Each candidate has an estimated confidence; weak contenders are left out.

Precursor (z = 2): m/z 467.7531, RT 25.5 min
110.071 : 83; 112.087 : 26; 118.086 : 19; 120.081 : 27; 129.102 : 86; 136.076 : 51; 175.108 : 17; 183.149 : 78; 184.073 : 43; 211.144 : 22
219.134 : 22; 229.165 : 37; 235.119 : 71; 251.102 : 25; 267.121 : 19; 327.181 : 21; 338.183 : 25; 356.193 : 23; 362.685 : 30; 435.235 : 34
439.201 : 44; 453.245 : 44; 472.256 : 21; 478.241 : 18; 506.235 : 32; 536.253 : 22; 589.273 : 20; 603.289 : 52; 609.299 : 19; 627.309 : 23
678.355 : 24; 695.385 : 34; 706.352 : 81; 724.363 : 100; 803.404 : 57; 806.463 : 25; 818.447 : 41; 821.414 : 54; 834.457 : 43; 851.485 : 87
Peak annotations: 118.086 (y(1)) | 219.134 (y(2)) | 356.193 (y(3)) | 453.245 (y(4)) | 627.309 (y(6)) | 724.363 (y(7)) | 362.685 (y(7)²⁺) | 821.414 (y(8)) | 211.144 (b(2)) | 338.183 (y(3)-H2O) | 435.235 (y(4)-H2O) | 609.299 (y(6)-H2O) | 706.352 (y(7)-H2O) | 803.404 (y(8)-H2O) | 183.149 (a(2)) | 235.119 (PH internal) | 506.235 (PSSPH internal) | 603.289 (PPSSPH internal) | 110.071 (imm H)
Interpretation: LPPSSPHTV
Estimated confidence: 99%
Modifications: none; Elemental formula: C42H67N11O13; Calculated mass: 933.4920 Da; Mass error: -0.4 ppm; Share of listed intensity explained: 54%; Backbone bonds with an ion: 7 of 8; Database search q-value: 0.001; From protein: Mucin-5B (MUC5B, Q9HC84); Order not shown by the fragments: none

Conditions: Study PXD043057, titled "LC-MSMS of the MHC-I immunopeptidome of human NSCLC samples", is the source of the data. organism=Homo sapiens. Protease digestion: not performed. Recorded on orbitrap.